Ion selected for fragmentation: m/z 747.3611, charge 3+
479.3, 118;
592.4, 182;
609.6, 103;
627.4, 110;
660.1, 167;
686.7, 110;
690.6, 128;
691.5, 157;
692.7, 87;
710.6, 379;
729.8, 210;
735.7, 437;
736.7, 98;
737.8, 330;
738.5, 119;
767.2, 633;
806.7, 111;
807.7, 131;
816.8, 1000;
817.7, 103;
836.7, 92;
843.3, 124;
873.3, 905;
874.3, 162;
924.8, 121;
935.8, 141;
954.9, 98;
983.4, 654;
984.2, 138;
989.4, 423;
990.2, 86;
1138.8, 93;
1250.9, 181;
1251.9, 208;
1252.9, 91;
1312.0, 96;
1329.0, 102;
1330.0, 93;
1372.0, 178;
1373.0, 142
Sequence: QFGYIVLTTSSGIMDHDEAR - 90%
Theoretical neutral mass: 2239.0579 Da
Precursor error: +1.6 ppm
Intensity explained: 48%
Bonds covered: 9 of 19
Protein's organism: Selaginella moellendorffii
Observed mass: 2239.061 Da
Peak annotations:
627.4  y5
873.3  y7
609.6  y11^2
660.1  y12^2
710.6  y13^2
767.2  y14^2
816.8  y15^2
954.9  y17^2
983.4  y18^2
874.3  y7 M+1

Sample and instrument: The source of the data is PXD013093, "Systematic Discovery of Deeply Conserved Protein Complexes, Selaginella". Material from Selaginella moellendorffii was analysed. Recorded for this sample: run type: fraction series; material: green tissue; extract: native protein extract, size exclusion chromatography; fraction: SEC fraction 04. Digestion protease: trypsin. MS/MS acquired on Orbitrap Fusion Lumos. Fragments were measured at unit resolution, so match them within 0.5 m/z.